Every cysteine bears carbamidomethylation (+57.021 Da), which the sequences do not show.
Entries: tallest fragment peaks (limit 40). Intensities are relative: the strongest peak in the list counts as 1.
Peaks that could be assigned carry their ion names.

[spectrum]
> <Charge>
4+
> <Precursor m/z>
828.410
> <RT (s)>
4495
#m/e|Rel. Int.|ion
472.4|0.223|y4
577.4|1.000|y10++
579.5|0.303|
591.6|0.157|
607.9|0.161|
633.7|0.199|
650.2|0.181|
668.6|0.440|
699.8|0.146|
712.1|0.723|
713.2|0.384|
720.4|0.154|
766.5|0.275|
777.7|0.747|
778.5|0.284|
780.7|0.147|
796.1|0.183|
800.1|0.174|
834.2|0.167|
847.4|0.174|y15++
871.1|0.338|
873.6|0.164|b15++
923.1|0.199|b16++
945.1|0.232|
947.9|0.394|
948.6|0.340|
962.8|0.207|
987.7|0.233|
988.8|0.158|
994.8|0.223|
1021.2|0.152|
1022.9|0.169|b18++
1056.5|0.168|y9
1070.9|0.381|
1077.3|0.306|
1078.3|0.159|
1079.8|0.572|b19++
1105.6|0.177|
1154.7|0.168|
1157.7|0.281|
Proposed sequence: (+27.99)-DRNDLVSGIDEFLDQVTVLPPGEWDPSIR
Chance of being right: 0.20
Other possibilities: DRNDLVS(+27.99)GIDEFLDQVTVLPPGEWDPSIR (confidence 0.10)
Positional isomers that this scan does not fully resolve.

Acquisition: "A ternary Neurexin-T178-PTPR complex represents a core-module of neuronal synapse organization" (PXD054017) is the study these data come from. Species in the dataset: Mus musculus and Rattus norvegicus. The sample: material: brain membrane fraction; treatment: affinity purification with anti-TAFA2; method: Orbitrap Elite, CID top10. Protein digestion was performed with trypsin. Method used for fragmentation: CID. Fragment masses are of low resolution, good to about 0.5 m/z.